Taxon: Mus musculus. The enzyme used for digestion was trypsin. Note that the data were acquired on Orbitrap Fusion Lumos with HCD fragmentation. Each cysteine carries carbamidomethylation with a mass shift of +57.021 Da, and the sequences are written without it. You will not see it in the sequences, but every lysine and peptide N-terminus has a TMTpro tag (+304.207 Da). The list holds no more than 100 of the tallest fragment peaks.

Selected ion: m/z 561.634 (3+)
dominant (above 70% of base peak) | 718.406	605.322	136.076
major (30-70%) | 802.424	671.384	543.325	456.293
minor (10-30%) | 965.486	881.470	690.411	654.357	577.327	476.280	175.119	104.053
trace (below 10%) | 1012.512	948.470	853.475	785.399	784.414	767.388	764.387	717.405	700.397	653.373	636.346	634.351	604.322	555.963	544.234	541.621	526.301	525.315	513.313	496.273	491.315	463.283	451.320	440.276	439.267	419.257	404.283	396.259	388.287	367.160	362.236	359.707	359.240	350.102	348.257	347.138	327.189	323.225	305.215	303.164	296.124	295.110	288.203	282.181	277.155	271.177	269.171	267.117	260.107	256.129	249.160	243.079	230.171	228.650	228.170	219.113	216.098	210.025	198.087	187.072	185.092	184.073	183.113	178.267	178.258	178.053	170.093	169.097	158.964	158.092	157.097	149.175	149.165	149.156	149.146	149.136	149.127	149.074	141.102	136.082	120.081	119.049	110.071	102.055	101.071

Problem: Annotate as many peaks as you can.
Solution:
y1 +R	175.12
y2 +L	288.20
y3 +A	359.24
y4 +P	456.29
y4++	228.65
y5 +S	543.33
y6 +Q	671.38
y7 +M	802.42
y8 +Y	965.49
b1 +G	362.24
b2 +G	419.26
b3 +G	476.28
b4 +E	605.32
b5 +L	718.41
b6 +Y	881.47
b7 +M	1012.51
y1-NH3	158.09
y2-NH3	271.18
y4-NH3	439.27
y5-H2O	525.32
y5-NH3	526.30
y6-H2O	653.37
y6-NH3	654.36
y6-H2O++	327.19
y7-H2O	784.41
y7-NH3	785.40
y8-NH3	948.47
b5-H2O	700.40
a4	577.33
a5	690.41
a6	853.48
parent-NH3+++	555.96
internal PA-CO	141.10
internal SP-CO	157.10
internal PA	169.10
internal SP	185.09
internal GE	187.07
internal QS-H2O	198.09
internal QS	216.10
internal LY-CO	249.16
internal SPA	256.13
internal MQ	260.11
internal YM-CO	267.12
internal LY	277.16
internal PAL	282.18
internal YM	295.11
internal MQS	347.14
imm. Q	101.07
imm. E	102.06
imm. M	104.05
imm. Y	136.08
whole tag	305.22

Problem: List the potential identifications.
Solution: GGGELYMQSPALR
Conf.: 99%

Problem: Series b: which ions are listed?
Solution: b1, b2, b3, b4, b5, b6 and b7.

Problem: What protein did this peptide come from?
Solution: Obscurin (Obscn, A2AAJ9), residues 7142 to 7154.

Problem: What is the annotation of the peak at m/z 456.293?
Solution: Assignment for m/z 456.293: y4, i.e. the last 4 residues (PALR), charge 1+.